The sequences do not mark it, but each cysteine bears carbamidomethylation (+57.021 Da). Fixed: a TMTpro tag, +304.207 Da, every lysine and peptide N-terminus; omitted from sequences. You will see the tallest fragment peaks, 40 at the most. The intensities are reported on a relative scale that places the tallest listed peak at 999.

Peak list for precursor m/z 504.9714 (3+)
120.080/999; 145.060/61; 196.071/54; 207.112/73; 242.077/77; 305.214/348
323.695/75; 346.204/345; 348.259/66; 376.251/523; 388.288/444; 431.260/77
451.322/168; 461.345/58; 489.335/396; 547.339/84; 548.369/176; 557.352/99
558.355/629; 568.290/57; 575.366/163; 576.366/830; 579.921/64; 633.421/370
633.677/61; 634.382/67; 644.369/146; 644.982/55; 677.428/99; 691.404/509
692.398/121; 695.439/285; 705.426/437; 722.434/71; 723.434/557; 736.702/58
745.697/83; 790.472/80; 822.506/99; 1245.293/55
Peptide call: AISFVGS(-18.01)NK 85% / something else 15%
Elemental formula: C57[13C]14H115N13[15N]4O18
Monoisotopic mass: 1511.8957 Da
Matched intensity: 73%
Bond coverage: 7 of 8
Source protein: Methylmalonate-semialdehyde/malonate-semialdehyde dehydrogenase [acylating], mitochondrial (ALDH6A1, Q02252)
Taxon: Homo sapiens
Neutral mass: 1511.892 Da
Peak assignments:
Imm-F: 120.080
tag ion: 305.214
y4^2+: 346.204
a1: 348.259
b1: 376.251
y1: 451.322
a2: 461.345
b2: 489.335
a3: 548.369
b3-18: 558.355
b3: 576.366
y3: 634.382
y4: 691.404
a4: 695.439
b4-18: 705.426
b4: 723.434
y5: 790.472
b5: 822.506

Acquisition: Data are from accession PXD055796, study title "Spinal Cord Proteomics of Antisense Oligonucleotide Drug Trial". organism=Homo sapiens. Recorded for this sample: run type: fraction series; material: spinal cord tissue; extract: high-pH reversed-phase peptide fraction; fraction: 28. The protein sample was treated with trypsin for digestion. Fragmentation by HCD; spectra measured on Orbitrap Astral.